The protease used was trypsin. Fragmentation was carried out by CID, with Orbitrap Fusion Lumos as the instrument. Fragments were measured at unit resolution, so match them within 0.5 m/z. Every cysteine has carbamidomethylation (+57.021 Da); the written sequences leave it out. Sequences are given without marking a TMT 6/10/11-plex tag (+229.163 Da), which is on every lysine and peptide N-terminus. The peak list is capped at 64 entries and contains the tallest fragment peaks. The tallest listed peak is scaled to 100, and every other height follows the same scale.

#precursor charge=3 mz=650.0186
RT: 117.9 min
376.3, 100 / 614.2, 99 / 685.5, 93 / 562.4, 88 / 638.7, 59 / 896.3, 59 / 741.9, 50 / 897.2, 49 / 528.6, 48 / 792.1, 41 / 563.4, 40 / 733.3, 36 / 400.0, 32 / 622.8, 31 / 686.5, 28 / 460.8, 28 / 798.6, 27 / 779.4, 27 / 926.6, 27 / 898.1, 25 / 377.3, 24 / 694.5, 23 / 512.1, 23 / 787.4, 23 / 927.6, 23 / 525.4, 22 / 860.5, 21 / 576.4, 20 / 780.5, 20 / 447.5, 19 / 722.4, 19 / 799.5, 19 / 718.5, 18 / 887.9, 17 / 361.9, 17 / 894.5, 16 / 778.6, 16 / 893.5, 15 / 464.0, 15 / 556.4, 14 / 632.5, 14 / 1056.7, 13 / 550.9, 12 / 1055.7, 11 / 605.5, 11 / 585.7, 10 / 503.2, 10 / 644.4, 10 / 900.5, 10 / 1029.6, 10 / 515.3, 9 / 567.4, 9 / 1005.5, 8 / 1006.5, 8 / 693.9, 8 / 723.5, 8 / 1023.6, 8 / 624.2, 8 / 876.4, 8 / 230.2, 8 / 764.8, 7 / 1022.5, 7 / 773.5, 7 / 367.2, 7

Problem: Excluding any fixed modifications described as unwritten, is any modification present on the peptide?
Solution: Modifications to report: none.

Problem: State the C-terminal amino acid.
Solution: K = lysine.

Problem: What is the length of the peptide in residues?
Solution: Length: 13 residues.

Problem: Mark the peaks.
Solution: y_3++ 361.9, y_1 376.3, y_1 M+1 377.3, b_6++ 400.0, y_5++ 447.5, b_7++ 464.0, y_6++ 512.1, b_8++ 528.6, b_4 556.4, y_2 562.4, y_2 M+1 563.4, b_9++ 585.7, b_10++ 614.2, y_8++ 632.5, precursor-H2O+++ 644.4, b_5 685.5, b_5 M+1 686.5, b_11++ 693.9, y_3 722.4, y_3 M+1 723.5, y_4 779.4, b_6 798.6, y_5-NH3 876.4, y_5 893.5, b_7 926.6, y_6-NH3 1005.5, y_6 1022.5, b_8 1055.7

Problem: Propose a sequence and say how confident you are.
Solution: LAAAELQENGCWK
Confidence: 0.99